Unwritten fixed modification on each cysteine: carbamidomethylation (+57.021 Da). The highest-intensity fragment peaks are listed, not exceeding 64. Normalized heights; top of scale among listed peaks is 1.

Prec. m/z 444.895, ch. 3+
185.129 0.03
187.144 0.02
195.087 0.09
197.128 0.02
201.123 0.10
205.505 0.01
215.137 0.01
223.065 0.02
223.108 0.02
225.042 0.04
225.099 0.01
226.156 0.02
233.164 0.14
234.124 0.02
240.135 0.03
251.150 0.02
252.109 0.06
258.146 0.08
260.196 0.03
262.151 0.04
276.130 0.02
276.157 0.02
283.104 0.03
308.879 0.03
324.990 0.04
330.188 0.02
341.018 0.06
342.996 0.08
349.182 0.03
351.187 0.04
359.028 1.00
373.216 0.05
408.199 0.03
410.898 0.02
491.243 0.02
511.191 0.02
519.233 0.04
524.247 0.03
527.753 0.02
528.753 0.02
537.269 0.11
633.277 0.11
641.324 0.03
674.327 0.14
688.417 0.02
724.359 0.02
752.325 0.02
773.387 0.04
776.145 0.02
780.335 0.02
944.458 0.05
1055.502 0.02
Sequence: IFQGNVHNFEK
Probability correct: 99%
Could also be: none
Modified residues: none
Molecular formula: C61H89N17O17
Explained intensity: 21%
Bonds covered: 5 of 10
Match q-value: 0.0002
Protein match: U5 small nuclear ribonucleoprotein 40 kDa protein (SNRNP40, Q96DI7)
Location: 276-286
Assigned peaks:
233.16: a2+
258.15: y2-H2O+
276.16: y2+
408.20: internal GNVH
527.75: y9-H2O++
537.27: y4+
674.33: y5+
773.39: y6+
944.46: y8+
1055.50: y9-NH3+

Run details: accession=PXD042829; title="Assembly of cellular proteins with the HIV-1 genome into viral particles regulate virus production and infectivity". Sampled organism(s): Homo sapiens. Sample conditions: strain: SupT1; material: Flag immunoprecipitate from cell lysate. Proteins were cut into peptides with trypsin. Run on Q Exactive. These are deconvoluted peaks, so an ion of higher charge, the precursor included, can appear at its 1+ m/z.